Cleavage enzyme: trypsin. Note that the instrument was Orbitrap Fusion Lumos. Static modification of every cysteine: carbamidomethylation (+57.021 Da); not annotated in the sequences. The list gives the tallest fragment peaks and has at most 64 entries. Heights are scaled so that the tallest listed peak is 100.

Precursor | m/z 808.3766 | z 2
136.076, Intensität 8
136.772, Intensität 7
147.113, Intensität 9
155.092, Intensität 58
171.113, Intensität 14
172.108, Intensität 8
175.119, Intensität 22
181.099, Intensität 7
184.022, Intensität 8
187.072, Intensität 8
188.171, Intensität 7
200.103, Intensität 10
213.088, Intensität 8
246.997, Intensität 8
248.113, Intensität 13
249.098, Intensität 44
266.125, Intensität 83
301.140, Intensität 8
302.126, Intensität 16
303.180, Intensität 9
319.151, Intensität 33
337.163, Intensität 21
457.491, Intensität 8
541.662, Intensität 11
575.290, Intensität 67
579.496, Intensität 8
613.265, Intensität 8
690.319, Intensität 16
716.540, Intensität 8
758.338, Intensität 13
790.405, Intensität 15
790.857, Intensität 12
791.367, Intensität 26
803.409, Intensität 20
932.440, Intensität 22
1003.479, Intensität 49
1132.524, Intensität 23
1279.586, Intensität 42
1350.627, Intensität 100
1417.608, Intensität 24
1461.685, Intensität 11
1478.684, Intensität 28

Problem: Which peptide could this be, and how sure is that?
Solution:
1. HQAFEAEVSANQER | firm, 99%

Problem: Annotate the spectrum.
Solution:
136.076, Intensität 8 [?]
136.772, Intensität 7 [?]
147.113, Intensität 9 [?]
155.092, Intensität 58 [?]
171.113, Intensität 14 [?]
172.108, Intensität 8 [internal QA-CO]
175.119, Intensität 22 [y1]
181.099, Intensität 7 [?]
184.022, Intensität 8 [?]
187.072, Intensität 8 [?]
188.171, Intensität 7 [?]
200.103, Intensität 10 [internal QA]
213.088, Intensität 8 [?]
246.997, Intensität 8 [?]
248.113, Intensität 13 [b2-H2O]
249.098, Intensität 44 [b2-NH3]
266.125, Intensität 83 [b2]
301.140, Intensität 8 [?]
302.126, Intensität 16 [?]
303.180, Intensität 9 [?]
319.151, Intensität 33 [b3-H2O]
337.163, Intensität 21 [b3]
457.491, Intensität 8 [?]
541.662, Intensität 11 [?]
575.290, Intensität 67 [?]
579.496, Intensität 8 [?]
613.265, Intensität 8 [b5]
690.319, Intensität 16 [?]
716.540, Intensität 8 [?]
758.338, Intensität 13 [?]
790.405, Intensität 15 [?]
790.857, Intensität 12 [?]
791.367, Intensität 26 [?]
803.409, Intensität 20 [y7]
932.440, Intensität 22 [y8]
1003.479, Intensität 49 [y9]
1132.524, Intensität 23 [y10]
1279.586, Intensität 42 [y11]
1350.627, Intensität 100 [y12]
1417.608, Intensität 24 [?]
1461.685, Intensität 11 [?]
1478.684, Intensität 28 [y13]